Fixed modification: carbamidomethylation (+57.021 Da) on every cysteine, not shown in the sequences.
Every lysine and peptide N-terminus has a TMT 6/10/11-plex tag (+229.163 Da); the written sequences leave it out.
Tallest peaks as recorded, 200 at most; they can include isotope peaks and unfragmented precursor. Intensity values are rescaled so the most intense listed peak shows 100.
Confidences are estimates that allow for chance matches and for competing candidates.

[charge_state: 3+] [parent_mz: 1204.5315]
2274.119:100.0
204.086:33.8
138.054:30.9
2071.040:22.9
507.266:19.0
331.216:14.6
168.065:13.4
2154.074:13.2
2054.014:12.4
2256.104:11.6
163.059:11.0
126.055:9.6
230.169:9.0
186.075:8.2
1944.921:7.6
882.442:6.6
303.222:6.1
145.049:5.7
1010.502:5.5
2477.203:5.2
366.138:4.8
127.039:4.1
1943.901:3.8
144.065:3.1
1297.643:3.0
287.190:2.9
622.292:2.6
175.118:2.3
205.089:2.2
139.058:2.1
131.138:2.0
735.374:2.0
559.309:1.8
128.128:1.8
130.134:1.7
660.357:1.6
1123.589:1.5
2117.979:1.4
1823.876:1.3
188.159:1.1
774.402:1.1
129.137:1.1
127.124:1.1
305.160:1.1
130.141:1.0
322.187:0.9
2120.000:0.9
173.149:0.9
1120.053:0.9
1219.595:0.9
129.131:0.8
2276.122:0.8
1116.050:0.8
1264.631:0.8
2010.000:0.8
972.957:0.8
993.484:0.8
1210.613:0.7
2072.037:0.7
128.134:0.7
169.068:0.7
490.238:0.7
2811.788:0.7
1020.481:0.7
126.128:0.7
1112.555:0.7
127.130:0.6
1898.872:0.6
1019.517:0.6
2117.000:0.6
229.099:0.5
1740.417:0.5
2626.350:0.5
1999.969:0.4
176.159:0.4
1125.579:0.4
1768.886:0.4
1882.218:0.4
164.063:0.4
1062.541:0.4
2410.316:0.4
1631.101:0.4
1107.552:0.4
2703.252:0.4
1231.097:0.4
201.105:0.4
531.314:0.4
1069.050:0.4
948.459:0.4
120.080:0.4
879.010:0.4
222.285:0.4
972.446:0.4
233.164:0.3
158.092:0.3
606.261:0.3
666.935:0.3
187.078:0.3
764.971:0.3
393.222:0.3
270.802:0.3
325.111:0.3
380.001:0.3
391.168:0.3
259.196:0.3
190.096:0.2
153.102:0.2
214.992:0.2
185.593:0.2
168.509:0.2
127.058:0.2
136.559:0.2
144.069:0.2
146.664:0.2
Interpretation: TPMTN[Glycan:HexNAc2Hex7]SSIQFLDNAFR
Chance of being right: 90%
Other contenders: none
Mods: an N-glycan of composition HexNAc2Hex7 on N5 | Elemental formula: C146[13C]4H240N25[15N]O73S | Theoretical neutral mass: 3610.5692 Da | Precursor mass error: +1.0 ppm | Explained intensity: 74% | Bond coverage: 11 of 15 | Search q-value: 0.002 | Source protein: N-acetylglucosamine-6-sulfatase (GNS, P15586) | Species: Homo sapiens | Measured neutral mass: 3610.573 Da
Peak assignments: 2274.119 [Y1], 204.086 [oxonium HexNAc], 138.054 [oxonium HexNAc fragment], 2071.040 [Y0], 507.266 [y4], 331.216 [b1], 168.065 [oxonium HexNAc-2H2O], 230.169 [intact tag], 186.075 [oxonium HexNAc-H2O], 882.442 [y7], 303.222 [a1], 1010.502 [y8], 2477.203 [Y2], 366.138 [oxonium HexHexNAc], 144.065 [oxonium HexNAc fragment], 1297.643 [y11], 622.292 [y5], 175.118 [y1], 205.089 [oxonium HexNAc iso1], 139.058 [oxonium HexNAc fragment iso1], 131.138 [reporter ion], 735.374 [y6], 559.309 [b3], 128.128 [reporter ion], 130.134 [reporter ion], 660.357 [b4], 1123.589 [y9], 774.402 [b5], 129.137 [reporter ion], 127.124 [reporter ion], 305.160 [y2-NH3], 130.141 [reporter ion], 129.131 [reporter ion], 2072.037 [Y0 iso1], 128.134 [reporter ion], 169.068 [oxonium HexNAc-2H2O iso1], 126.128 [reporter ion], 127.130 [reporter ion], 229.099 [int(PM)], 201.105 [int(PM-CO)], 187.078 [oxonium HexNAc-H2O iso1]

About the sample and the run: Derived from Homo sapiens. Conditions of this sample: strain: hiPSC-derived retinal pigment epithelium (from IMR-90 fibroblast iPSCs); material: cells. Digestion enzyme: trypsin. Spectra were acquired on Q Exactive. The peak lists were processed by MaxQuant, which moves fragments of known charge to their 1+ m/z.